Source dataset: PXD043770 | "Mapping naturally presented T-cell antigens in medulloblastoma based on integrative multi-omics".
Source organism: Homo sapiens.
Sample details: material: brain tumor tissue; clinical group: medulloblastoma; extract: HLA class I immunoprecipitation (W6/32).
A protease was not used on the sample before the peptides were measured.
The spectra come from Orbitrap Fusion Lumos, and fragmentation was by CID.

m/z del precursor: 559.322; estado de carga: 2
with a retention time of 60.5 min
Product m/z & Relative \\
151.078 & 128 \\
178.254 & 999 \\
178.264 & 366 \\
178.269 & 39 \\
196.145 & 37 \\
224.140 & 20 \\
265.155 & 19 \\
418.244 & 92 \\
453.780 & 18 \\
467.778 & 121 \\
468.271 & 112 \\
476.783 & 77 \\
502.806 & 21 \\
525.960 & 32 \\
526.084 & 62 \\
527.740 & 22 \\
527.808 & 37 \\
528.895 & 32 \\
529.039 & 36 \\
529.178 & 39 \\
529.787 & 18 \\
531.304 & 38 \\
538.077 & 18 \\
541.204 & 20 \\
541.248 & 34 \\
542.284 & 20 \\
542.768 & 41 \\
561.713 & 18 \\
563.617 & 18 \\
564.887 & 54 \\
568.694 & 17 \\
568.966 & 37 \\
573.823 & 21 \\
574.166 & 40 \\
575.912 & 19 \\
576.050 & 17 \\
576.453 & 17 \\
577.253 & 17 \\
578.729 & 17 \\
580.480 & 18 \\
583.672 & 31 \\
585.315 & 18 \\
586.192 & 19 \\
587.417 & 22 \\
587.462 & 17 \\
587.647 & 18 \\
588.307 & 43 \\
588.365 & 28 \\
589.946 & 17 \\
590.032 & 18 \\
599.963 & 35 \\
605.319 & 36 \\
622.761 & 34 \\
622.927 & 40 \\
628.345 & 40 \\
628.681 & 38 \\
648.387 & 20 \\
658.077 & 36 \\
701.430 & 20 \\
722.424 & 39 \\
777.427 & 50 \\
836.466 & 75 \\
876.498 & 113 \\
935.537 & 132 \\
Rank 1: QLVERINVF
Match probability: 99%
Formula: C51H84N14O14
Theoretical neutral mass: 1116.6291 Da
Intensity explained: 23%
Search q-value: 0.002
Protein: E3 ubiquitin-protein ligase HECTD1 (HECTD1, Q9ULT8)
Location: 938-946
Species: Homo sapiens
Annotation:
y2 265.155
y5 648.387
y6 777.427
y7 876.498
b8 2+ 476.783
b2-H2O 224.140
b6-NH3 722.424
b7-NH3 836.466
b7-H2O 2+ 418.244
b8-NH3 935.537
b8-H2O 2+ 467.778
b8-NH3 2+ 468.271